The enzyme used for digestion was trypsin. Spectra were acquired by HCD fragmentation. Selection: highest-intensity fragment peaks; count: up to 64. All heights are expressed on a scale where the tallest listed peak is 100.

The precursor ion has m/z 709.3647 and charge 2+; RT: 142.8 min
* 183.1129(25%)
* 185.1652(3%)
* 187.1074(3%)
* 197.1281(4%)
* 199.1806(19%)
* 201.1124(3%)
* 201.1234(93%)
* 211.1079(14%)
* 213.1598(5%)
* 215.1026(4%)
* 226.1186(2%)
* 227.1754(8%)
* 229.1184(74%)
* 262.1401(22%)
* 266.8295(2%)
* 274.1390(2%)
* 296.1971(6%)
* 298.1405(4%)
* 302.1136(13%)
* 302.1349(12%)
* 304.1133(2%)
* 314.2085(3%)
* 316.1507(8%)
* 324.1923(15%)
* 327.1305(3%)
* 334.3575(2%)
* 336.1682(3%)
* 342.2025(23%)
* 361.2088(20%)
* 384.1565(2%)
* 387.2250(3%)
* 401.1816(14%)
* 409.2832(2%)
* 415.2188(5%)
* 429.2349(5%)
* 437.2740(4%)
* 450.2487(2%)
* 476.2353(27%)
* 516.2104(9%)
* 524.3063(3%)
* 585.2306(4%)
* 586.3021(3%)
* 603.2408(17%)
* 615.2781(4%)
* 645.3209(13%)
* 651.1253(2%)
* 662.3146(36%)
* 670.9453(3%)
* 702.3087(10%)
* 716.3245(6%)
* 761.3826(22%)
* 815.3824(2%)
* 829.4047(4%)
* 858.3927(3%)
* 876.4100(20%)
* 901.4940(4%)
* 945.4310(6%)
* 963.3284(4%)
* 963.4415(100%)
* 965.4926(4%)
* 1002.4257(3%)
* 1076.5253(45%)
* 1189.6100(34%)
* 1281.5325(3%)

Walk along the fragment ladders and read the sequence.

With a charge of 2+, the precursor at m/z 709.3647 amounts to 1416.715 Da as a neutral molecule.

From the C-terminus, the y series, with water plus one proton (19.018) as its origin:
y2 262.1401: +243.1223 = a gap (could be D + K, or R + S, in either order)
y3 361.2088: +99.0687 = V
y4 476.2353: +115.0265 = D
y5 662.3146: +186.0793 = W
y6 761.3826: +99.0680 = V
y7 876.4100: +115.0274 = D
y8 963.4415: +87.0315 = S
y9 1076.5253: +113.0838 = L/I
y10 1189.6100: +113.0847 = L/I
Mass difference, last y ion to MH+: 228.11 = a gap (could be D + L/I, or E + V, or M + P, in either order)

Here is the b series, read from the N-terminus and starting from a proton (1.007):
b2 229.1184: +228.1111 = a gap (could be D + L/I, or E + V, or M + P, in either order)
b3 342.2025: +113.0841 = L/I

So far the sequence reads {228.1111}LLSDVWDV{243.1223}, with masses in place of the unread parts. Mass does not tell L from I, so L stands for either.

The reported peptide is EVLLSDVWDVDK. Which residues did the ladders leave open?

228.1111 = EV (calculated 228.111)
243.1223 = DK (calculated 243.122)
Total: 1416.714 Da calculated, 1416.715 Da from the precursor.

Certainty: very high
Peak assignments:
185.1652,internal VL-CO
187.1074,internal DV-CO
199.1806,internal LL-CO
201.1234,a2
211.1079,b2-H2O
213.1598,internal VL
215.1026,internal DV
227.1754,internal LL
229.1184,b2
262.1401,y2
298.1405,internal LSD-H2O
302.1136,internal WD
302.1349,internal SDV
314.2085,a3
316.1507,internal LSD
324.1923,b3-H2O
342.2025,b3
361.2088,y3
401.1816,internal DVW
415.2188,internal LSDV
429.2349,internal LLSD
437.2740,b4-H2O
476.2353,y4
516.2104,internal DVWD
524.3063,b5-H2O
586.3021,y10-H2O++
662.3146,y5
761.3826,y6
858.3927,y7-H2O
876.4100,y7
945.4310,y8-H2O
963.4415,y8
1076.5253,y9
1189.6100,y10